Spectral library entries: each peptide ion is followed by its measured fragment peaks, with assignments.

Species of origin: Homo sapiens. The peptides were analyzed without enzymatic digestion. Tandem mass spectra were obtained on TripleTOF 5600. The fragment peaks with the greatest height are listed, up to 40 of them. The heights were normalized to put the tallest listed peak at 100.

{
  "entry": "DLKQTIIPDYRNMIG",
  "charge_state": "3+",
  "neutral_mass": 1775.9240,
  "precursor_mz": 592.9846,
  "mz_values": [303.149, 327.189, 336.212, 350.201, 357.214, 375.173, 401.158, 438.256, 537.257, 553.336, 557.274, 565.269, 566.359, 584.375, 586.324, 618.275, 646.288, 664.377, 681.408, 682.385, 699.407, 753.371, 777.351, 812.487, 829.326, 845.401, 862.440, 868.389, 890.417, 941.584, 965.465, 1015.504, 1031.570, 1078.544, 1137.594, 1246.582, 1521.910, 1588.836, 1776.503, 1939.012],
  "intensity_values": [6, 5, 4, 7, 5, 4, 6, 5, 7, 5, 9, 9, 5, 5, 18, 6, 8, 6, 8, 5, 33, 28, 27, 17, 4, 4, 4, 4, 6, 4, 100, 4, 5, 5, 5, 5, 5, 10, 16, 6],
  "ann": ["", "", "", "b6++", "b3", "", "", "", "", "", "", "", "", "", "b5", "", "int. PDYRN", "", "b6-H2O", "b6-NH3", "b6", "y6", "", "b7", "", "", "", "y7", "", "", "y8", "", "", "y9", "", "", "", "b13", "", ""]
}
How sure: secure

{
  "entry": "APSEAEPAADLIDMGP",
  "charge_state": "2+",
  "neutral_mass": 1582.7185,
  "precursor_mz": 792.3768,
  "mz_values": [104.052, 116.064, 116.070, 173.088, 173.099, 355.168, 355.175, 385.184, 413.239, 425.277, 468.239, 493.137, 514.212, 539.290, 585.245, 585.257, 585.271, 696.359, 753.350, 824.387, 824.402, 852.410, 939.389, 939.402, 939.415, 939.425, 939.438, 939.451, 999.509, 1052.467, 1052.472, 1052.485, 1052.495, 1052.518, 1052.545, 1094.588, 1280.637, 1280.647, 1280.652, 1876.915],
  "intensity_values": [26, 30, 100, 94, 40, 44, 29, 30, 25, 25, 26, 26, 55, 31, 70, 44, 43, 39, 40, 59, 30, 30, 24, 49, 62, 92, 62, 56, 25, 26, 32, 45, 32, 58, 26, 31, 83, 28, 35, 33],
  "ann": ["immonium M", "", "y1", "y2", "", "int. PAAD", "", "b4", "int. ADLI", "", "", "", "int. PSEAE", "", "", "b6", "", "", "b8", "b9", "", "", "", "b10", "", "", "", "", "y10", "", "", "b11", "", "", "", "", "b13", "", "", ""]
}
How sure: secure